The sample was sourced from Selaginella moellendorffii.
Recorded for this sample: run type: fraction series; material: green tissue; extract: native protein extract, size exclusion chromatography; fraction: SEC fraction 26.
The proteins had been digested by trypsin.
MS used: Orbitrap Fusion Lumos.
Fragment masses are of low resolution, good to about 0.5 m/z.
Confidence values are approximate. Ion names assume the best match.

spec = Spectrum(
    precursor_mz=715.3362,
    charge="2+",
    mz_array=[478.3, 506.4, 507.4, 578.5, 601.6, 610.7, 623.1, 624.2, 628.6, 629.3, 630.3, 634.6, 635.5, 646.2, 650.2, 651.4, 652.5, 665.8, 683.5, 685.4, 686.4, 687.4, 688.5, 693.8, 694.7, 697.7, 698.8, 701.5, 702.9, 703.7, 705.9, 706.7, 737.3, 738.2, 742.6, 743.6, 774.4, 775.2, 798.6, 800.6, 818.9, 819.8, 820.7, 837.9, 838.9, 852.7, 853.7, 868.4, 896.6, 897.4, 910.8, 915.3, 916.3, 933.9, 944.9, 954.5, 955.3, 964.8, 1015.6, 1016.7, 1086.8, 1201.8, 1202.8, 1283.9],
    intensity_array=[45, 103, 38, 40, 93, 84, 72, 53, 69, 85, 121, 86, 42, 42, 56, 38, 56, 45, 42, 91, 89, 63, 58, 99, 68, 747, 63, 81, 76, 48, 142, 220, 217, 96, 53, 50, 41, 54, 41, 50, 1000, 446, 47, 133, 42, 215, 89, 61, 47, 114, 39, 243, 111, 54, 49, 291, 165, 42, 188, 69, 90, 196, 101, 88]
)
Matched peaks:
- 506.4: y4
- 634.6: y5 +Q
- 852.7: y6 +W(+31.99)
- 1015.6: y7 +Y
- 1086.8: y8 +A
- 1201.8: y9 +D
- 601.6: y9^2
- 578.5: b5
- 1283.9: b10
- 896.6: a7
- 706.7: precursor-H2O^2
- 507.4: y4 M+1
- 635.5: y5 M+1
- 853.7: y6 M+1
- 1016.7: y7 M+1
- 1202.8: y9 M+1
Putative peptide: VEDAYW(+31.99)QM(+15.99)VIK (weak, 40%) or something unlisted (weak, 60%)
Measured neutral mass: 1428.658 Da